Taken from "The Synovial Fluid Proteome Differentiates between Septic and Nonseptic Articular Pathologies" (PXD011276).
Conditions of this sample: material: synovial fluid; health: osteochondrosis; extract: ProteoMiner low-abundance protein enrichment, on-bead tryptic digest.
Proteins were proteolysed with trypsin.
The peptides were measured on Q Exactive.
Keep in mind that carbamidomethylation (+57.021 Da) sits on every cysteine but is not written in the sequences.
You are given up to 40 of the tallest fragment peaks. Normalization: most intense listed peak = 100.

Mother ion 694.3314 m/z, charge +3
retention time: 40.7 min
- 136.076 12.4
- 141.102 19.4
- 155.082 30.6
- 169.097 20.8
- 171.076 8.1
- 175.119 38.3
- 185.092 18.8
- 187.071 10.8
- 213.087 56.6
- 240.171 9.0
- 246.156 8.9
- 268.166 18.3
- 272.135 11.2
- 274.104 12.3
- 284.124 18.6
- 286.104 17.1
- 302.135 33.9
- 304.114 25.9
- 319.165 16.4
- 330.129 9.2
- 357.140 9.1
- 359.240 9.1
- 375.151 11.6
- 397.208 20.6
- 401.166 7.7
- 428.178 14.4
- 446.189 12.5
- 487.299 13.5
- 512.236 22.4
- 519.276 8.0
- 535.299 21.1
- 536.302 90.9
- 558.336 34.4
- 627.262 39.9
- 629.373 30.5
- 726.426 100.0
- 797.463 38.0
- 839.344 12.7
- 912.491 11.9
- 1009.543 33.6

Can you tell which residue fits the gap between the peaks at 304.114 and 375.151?
The match is alanine (A): gap 71.037, residue mass 71.037.

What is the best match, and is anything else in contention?
* TSDAAPGLEDDPDAPAAQLAR	0.99

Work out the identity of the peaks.
int. AP-CO (141.102), int. PG (155.082), int. AP (169.097), b2-H2O (171.076), y1 (175.119), int. DP-CO (185.092), int. DA (187.071), int. DP (213.087), y2 (246.156), int. PGL (268.166), int. SDA (274.104), int. PDA (284.124), b3-H2O (286.104), b3 (304.114), b4-H2O (357.140), y3 (359.240), b4 (375.151), int. PGLE (397.208), b5-H2O (428.178), b5 (446.189), y4 (487.299), int. PGLED (512.236), y5 (558.336), int. PGLEDD (627.262), y6 (629.373), y7 (726.426), y8 (797.463), y9 (912.491), y10 (1009.543)

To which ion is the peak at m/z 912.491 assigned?
At m/z 912.491: y9, corresponding to the last 9 residues (DAPAAQLAR), charge 1+.

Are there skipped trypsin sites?
No.

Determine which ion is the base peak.
The signal at m/z 726.426 is annotated y7: the last 7 residues (PAAQLAR), charge 1+.